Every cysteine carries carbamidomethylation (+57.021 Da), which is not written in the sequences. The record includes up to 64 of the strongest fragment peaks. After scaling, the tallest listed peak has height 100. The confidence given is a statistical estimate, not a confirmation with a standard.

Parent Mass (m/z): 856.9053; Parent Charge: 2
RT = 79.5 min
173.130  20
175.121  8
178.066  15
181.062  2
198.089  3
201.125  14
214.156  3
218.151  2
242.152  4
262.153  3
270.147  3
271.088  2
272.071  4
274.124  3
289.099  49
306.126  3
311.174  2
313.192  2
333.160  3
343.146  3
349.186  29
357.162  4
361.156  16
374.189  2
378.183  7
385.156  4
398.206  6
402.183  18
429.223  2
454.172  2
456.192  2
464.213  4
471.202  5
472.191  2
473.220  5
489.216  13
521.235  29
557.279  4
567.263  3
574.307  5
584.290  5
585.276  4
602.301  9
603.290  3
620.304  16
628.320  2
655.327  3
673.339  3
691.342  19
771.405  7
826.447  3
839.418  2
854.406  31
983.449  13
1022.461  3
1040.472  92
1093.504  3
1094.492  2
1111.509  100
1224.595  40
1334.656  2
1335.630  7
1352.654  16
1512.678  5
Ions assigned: 173.130 is a2, 175.121 is y1, 201.125 is b2, 214.156 is internal QL-CO, 242.152 is internal QL, 262.153 is y2, 274.124 is internal LC, 289.099 is internal CQ, 313.192 is internal QLA, 333.160 is a3, 343.146 is b3-H2O, 349.186 is y3, 361.156 is b3, 402.183 is internal LCQ, 464.213 is y4, 471.202 is b4-H2O, 472.191 is b4-NH3, 473.220 is internal CQLA, 489.216 is b4, 521.235 is y5, 574.307 is a5, 584.290 is b5-H2O, 585.276 is b5-NH3, 602.301 is b5, 620.304 is y6, 655.327 is b6-H2O, 673.339 is b6, 691.342 is y7, 854.406 is y8, 983.449 is y9, 1022.461 is b9, 1040.472 is y10, 1093.504 is b10, 1094.492 is y11-NH3, 1111.509 is y11, 1224.595 is y12, 1335.630 is y13-NH3, 1352.654 is y13, 1512.678 is y14
Best hit: SLCQLAGEYAVGDSSR 99%
Modified residues: only the fixed ones; Chemical formula: C70H113N21O27S; Monoisotopic mass: 1711.7835 Da; Cleavages seen: 14 of 15; Protein match: Angiotensin-converting enzyme (B9X255); Residues: 530-545; Taxon: Bombyx mori; Residues the ladder does not order: S1-L2

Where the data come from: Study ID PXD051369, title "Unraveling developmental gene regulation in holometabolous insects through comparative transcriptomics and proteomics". Sample: Bombyx mori. Recorded for this sample: material: whole animal; time: egg, freshly laid (white); stage: egg. Peptides were generated by digestion with trypsin. These are HCD spectra acquired on Orbitrap Exploris 480.